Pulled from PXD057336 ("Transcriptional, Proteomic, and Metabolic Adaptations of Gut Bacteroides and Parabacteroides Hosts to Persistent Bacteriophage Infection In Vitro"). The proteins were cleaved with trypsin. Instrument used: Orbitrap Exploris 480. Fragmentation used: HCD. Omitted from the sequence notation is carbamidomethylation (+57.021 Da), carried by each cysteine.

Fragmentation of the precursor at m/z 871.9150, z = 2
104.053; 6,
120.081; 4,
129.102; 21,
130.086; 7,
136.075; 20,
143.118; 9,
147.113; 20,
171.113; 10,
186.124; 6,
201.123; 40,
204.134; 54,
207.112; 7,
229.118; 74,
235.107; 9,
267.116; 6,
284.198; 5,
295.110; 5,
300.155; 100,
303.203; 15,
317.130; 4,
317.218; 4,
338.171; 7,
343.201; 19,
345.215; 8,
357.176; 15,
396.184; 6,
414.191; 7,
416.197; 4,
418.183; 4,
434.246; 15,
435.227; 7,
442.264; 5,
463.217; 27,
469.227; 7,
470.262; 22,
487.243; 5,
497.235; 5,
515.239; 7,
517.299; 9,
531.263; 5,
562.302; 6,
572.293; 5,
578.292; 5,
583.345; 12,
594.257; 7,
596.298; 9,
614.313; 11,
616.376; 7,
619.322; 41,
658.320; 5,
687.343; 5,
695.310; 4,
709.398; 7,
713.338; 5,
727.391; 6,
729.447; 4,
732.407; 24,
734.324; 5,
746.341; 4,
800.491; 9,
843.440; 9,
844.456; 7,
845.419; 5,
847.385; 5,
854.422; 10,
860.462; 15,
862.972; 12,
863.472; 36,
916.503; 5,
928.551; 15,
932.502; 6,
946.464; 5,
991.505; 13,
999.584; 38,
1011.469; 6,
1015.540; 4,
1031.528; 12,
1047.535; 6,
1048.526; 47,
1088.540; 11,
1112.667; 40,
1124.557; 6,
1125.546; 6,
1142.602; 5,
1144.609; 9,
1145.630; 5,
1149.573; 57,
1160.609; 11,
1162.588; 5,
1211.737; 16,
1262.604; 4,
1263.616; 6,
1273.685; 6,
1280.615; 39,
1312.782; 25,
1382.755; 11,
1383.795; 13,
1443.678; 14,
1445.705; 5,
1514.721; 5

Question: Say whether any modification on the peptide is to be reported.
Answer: Nope.

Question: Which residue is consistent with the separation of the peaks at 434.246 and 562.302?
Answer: A difference of 128.056 is observed; it matches glutamine (Q), residue mass 128.059.

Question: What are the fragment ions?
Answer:
147.113: y1 +K
204.134: y2 +G
303.203: y3 +V
434.246: y4 +M
562.302: y5 +Q
619.322: y6 +G
732.407: y7 +I
860.462: y8 +Q
991.505: y9 +M
1048.526: y10 +G
1149.573: y11 +T
1280.615: y12 +M
1443.678: y13 +Y
1514.721: y14 +A
229.118: b2 +DL
300.155: b3 +A
463.217: b4 +Y
594.257: b5 +M
695.310: b6 +T
129.102: y1-H2O
130.086: y1-NH3
186.124: y2-H2O
843.440: y8-NH3
1262.604: y12-H2O
713.338: y13-H2O++
734.324: b7-H2O
201.123: a2
143.118: internal IG-CO
171.113: internal IG
207.112: internal AY-CO
235.107: internal AY
267.116: internal YM-CO
295.110: internal YM
317.130: internal GMQ
416.197: internal GQMV
104.053: immonium M
136.075: immonium Y
1263.616: y12-H2O 13C

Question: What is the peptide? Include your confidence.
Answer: DLAYMTGMQIGQMVGK, near certain, 99%

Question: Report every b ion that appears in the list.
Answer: b2, b3, b4, b5 and b6.

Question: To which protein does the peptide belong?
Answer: Peptidyl-prolyl cis-trans isomerase (EAJ06_00045, A0A4Q5HIP4, Bacteroides intestinalis), residues 79 to 94 (other genes whose proteins hold it: 2).